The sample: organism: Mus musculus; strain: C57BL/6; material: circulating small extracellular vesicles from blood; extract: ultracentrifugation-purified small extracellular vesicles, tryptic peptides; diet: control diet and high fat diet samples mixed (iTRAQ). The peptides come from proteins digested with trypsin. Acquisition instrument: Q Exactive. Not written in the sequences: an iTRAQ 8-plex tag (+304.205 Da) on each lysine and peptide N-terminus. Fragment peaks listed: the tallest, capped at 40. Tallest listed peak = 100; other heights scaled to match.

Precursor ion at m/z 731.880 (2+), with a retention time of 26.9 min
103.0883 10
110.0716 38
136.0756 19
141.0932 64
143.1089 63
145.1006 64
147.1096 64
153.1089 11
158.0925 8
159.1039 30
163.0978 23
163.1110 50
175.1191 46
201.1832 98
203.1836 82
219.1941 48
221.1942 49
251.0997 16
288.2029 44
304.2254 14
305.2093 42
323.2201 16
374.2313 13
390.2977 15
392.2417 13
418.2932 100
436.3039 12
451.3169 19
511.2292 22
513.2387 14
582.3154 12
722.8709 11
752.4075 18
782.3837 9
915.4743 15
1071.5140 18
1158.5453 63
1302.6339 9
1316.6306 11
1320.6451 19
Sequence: SSTTAYMELR
How sure: 99%
Mods: only the fixed ones
Elemental formula: C55[13C]7H103N16[15N]O21S
Bond coverage: 6 of 9
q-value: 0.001
Precursor neutral mass: 1461.745 Da
Matched peaks: immonium Y = 136.0756, y_1-NH3+ = 158.0925, y_1+ = 175.1191, y_2+ = 288.2029, b_1+ = 392.2417, prec-H2O++ = 722.8709, b_5+ = 752.4075, y_6+ = 782.3837, b_6+ = 915.4743, y_9+ = 1071.5140